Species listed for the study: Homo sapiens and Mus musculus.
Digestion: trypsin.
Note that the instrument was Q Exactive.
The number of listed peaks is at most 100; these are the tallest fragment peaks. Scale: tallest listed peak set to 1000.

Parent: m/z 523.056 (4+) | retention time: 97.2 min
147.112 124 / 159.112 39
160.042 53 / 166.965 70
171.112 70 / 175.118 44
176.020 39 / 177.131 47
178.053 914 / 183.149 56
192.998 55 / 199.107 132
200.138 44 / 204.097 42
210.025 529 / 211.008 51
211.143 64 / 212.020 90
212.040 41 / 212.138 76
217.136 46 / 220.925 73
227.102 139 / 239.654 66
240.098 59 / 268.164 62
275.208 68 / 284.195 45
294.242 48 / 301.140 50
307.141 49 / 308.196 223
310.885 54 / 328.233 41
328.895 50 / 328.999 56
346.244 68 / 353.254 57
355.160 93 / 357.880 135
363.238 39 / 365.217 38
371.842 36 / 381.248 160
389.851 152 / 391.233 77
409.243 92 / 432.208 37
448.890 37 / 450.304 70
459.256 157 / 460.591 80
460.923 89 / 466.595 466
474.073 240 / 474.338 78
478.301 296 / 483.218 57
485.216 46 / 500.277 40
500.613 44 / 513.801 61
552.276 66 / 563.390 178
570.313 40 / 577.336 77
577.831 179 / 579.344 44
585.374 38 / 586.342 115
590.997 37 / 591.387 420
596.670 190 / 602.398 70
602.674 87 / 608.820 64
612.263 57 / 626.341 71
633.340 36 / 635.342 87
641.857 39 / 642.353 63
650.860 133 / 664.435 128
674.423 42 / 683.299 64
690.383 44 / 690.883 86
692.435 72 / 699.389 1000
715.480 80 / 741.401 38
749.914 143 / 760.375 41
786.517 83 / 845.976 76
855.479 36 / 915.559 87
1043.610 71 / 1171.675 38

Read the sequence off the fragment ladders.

The 4+ precursor at m/z 523.056 corresponds to a neutral mass of 2088.195 Da.

y-ion ladder, read starting at the C-terminus, from H2O plus a proton (19.018):
y1 147.112: +128.094 = K
y2 275.208: +128.096 = K
y3 346.244: +71.036 = A
y4 474.338: +128.094 = K
y5 602.398: +128.060 = Q
y6 715.480: +113.082 = L/I
y7 786.517: +71.037 = A
y8 915.559: +129.042 = E
y9 1043.610: +128.051 = Q
y10 1171.675: +128.065 = Q
Delta (MH+ - last y): 917.53 = a stretch that the mass alone does not identify

Start at 1.007 (a proton) and follow the b series from the N-terminus:
b2 171.112: +170.105 = perhaps A + V, or G + L/I (order unknown)
b3 284.195: +113.083 = L/I
b4 381.248: +97.053 = P
b5 478.301: +97.053 = P
b6 591.387: +113.086 = L/I
b7 692.435: +101.048 = T

Joining the ladders at b 692.435 and y 1171.675: 226.10 = perhaps E + P (order unknown)

Reading, N- to C-terminus: <170.105>LPPLT<226.10>QQEALQKAKK (unresolved stretches are given as masses). Mass does not tell L from I, so L stands for either.

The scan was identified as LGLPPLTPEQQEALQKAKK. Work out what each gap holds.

Gap 170.105 -> LG (170.106)
Gap 226.10 -> PE (226.095)
Whole peptide: calculated 2088.194 Da, measured 2088.195.

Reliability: 99%
Annotation: 147.112 [y1], 171.112 [b2], 183.149 [LP-CO internal], 199.107 [TP internal], 200.138 [KA internal], 211.143 [LP internal], 227.102 [PE internal], 268.164 [GLP internal], 275.208 [y2], 284.195 [b3], 308.196 [LPP internal], 328.233 [y3-H2O], 346.244 [y3], 353.254 [a4], 355.160 [PEQ internal], 363.238 [b4-H2O], 365.217 [GLPP internal], 381.248 [b4], 391.233 [y10^3], 409.243 [PPLT internal], 450.304 [a5], 466.595 [y12^3], 474.338 [y4], 478.301 [b5], 483.218 [PEQQ internal], 500.277 [y13^3], 500.613 [y13^3 isotope], 513.801 [y9-NH3^2], 563.390 [a6], 577.336 [y10-H2O^2], 577.831 [y10-NH3^2], 585.374 [y5-NH3], 586.342 [y10^2], 591.387 [b6], 602.398 [y5], 602.674 [y16^3], 612.263 [PEQQE internal], 635.342 [PPLTPE internal], 641.857 [y11-H2O^2], 642.353 [y11-NH3^2], 650.860 [y11^2], 664.435 [a7], 674.423 [b7-H2O], 683.299 [PEQQEA internal], 690.383 [y12-H2O^2], 692.435 [b7], 699.389 [y12^2], 715.480 [y6], 741.401 [y13-NH3^2], 749.914 [y13^2], 786.517 [y7], 845.976 [y15-H2O^2], 915.559 [y8], 1043.610 [y9], 1171.675 [y10]